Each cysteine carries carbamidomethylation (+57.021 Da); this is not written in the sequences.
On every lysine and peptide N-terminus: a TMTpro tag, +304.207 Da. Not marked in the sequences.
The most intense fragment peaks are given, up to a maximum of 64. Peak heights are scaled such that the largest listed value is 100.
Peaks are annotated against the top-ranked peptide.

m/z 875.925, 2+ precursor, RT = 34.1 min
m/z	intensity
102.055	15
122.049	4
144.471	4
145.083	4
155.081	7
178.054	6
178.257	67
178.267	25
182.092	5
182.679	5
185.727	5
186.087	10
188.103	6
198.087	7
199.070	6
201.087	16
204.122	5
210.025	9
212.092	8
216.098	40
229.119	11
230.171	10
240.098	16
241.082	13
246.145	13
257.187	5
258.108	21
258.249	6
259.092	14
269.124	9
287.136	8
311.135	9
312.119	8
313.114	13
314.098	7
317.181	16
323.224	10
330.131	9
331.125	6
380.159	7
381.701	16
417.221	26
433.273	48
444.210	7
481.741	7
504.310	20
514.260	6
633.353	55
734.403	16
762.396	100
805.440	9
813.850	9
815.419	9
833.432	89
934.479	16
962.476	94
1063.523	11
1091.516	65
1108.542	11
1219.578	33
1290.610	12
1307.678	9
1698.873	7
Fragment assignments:
102.06  E immonium
186.09  internal AN
188.10  internal NT-CO
198.09  internal NT-H2O
201.09  internal AE
216.10  internal NT
229.12  y2-NH3
240.10  internal EQ-H2O
241.08  internal EE-H2O
246.15  y2
258.11  internal EQ
259.09  internal EE
269.12  internal ANT-H2O
287.14  internal ANT
312.12  internal AEE-H2O
330.13  internal AEE
433.27  b1
444.21  y4-NH3
504.31  b2
514.26  y5-H2O
633.35  b3
734.40  a4
762.40  b4
805.44  a5
815.42  b5-H2O
833.43  b5
934.48  a6
962.48  b6
1063.52  a7
1091.52  b7
1219.58  b8
1290.61  b9
Likeliest peptide: QAEEAEEQANTNL (confidence 0.99)
Share of listed intensity explained: 71% | Bond coverage: 10 of 12 | Specificity: one end was not made by the enzyme

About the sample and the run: Origin (species): Mus musculus. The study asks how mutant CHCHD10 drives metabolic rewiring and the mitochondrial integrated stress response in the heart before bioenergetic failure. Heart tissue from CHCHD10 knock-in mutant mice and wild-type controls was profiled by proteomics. Experimental condition: material: heart. Cleavage enzyme: trypsin. Mass spectrometer: Orbitrap Fusion Lumos. Fragmentation method: HCD.